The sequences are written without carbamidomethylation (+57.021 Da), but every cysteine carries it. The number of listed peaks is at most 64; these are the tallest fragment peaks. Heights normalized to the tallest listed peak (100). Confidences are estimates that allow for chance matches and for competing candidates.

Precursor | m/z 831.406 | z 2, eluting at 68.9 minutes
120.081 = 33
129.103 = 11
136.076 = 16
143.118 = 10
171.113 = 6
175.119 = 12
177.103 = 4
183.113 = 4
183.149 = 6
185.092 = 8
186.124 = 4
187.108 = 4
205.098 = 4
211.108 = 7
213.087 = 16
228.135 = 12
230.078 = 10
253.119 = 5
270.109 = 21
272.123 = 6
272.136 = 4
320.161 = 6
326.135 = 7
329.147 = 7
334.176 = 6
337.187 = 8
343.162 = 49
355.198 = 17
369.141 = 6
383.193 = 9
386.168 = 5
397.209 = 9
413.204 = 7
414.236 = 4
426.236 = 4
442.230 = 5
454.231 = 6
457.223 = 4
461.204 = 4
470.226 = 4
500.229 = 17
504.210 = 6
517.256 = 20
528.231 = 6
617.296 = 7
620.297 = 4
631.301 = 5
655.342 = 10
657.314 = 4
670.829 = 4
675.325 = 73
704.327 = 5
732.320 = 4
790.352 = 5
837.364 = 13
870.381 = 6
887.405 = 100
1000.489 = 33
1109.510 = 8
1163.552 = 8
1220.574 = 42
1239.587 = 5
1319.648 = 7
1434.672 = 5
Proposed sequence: LNDVGYLPDGTPMNR - 0.50; INDVGYLPDGTPMNR - 0.50
Leucine and isoleucine cannot be told apart here.
Precursor neutral mass: 1660.797 Da
Labelled peaks (top candidate): 887.41 -> y(8), 675.33 -> y(6), 343.16 -> b(3), 1220.57 -> y(11), 1000.49 -> y(9), 270.11 -> int PDG, 517.26 -> y(4), 500.23 -> y(4)-NH3, 136.08 -> immonium Y, 213.09 -> int PD, 228.14 -> b(2), 175.12 -> y(1), 230.08 -> int ND, 383.19 -> int LPDG, 1163.55 -> y(10), 185.09 -> int PD-CO, 1319.65 -> y(12), 329.15 -> int NDV, 326.14 -> b(3)-NH3, 211.11 -> b(2)-NH3, 334.18 -> int GYL, 870.38 -> y(8)-NH3, 272.12 -> int DVG, 320.16 -> int VGY, 386.17 -> int NDVG, 1434.67 -> y(13), 442.23 -> b(4), 790.35 -> y(7), 272.14 -> y(2)-NH3, 414.24 -> a(4), 657.31 -> y(6)-H2O

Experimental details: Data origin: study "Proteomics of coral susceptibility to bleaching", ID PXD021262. The sample: organism: Montipora capitata; material: coral tissue and skeletal matrix. Enzymatic digestion was performed using trypsin. The spectra come from Q Exactive, and fragmentation was by HCD.